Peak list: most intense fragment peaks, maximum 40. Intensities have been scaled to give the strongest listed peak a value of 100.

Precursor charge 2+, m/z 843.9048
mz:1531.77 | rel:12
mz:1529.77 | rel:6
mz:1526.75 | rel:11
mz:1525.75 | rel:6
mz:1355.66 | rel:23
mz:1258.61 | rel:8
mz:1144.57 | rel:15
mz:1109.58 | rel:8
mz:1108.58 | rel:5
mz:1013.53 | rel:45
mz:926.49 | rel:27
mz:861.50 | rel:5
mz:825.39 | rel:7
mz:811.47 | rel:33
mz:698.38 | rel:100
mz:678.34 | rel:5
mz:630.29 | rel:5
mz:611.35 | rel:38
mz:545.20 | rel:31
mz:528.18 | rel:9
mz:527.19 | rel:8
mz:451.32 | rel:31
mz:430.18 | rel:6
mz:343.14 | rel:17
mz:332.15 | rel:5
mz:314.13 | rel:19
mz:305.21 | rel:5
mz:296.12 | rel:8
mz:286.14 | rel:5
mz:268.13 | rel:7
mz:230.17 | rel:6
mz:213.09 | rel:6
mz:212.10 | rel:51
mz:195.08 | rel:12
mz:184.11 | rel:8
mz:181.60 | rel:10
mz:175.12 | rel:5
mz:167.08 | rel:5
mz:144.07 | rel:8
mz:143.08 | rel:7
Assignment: (+42.01)-TSTPNMSDISC(+57.02)K(+304.21)
Conf.: 0.99
Modifications: acetylation on the N-terminus, carbamidomethylation on C11 and a TMTpro tag on K12 | Monoisotopic mass: 1685.7925 Da | Matched intensity: 78% | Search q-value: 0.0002 | Protein: Deoxycytidylate deaminase (Dctd, G3X908) | Protein positions: 2-13 | Taxon: Mus musculus | Order taken from the database: S2-T3
Explained peaks:
* 144.07 = b1
* 184.11 = internal-PN-CO
* 212.10 = internal-PN
* 213.09 = b2-H2O
* 268.13 = internal-STP-H2O
* 286.14 = internal-STP
* 305.21 = whole tag
* 314.13 = b3-H2O
* 332.15 = b3
* 343.14 = internal-PNM
* 430.18 = internal-PNMS
* 451.32 = y1
* 545.20 = internal-PNMSD
* 611.35 = y2
* 678.34 = y9++
* 698.38 = y3
* 811.47 = y4
* 926.49 = y5
* 1013.53 = y6
* 1144.57 = y7
* 1258.61 = y8
* 1355.66 = y9

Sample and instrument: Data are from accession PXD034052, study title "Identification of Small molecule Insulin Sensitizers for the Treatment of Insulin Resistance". In terms of species, the sample is from Mus musculus. The sample: multiplex: pooled TMTpro-16plex channels of mixed experimental conditions. Digestion of the proteins employed trypsin. How were the spectra acquired? On Orbitrap Eclipse, using HCD.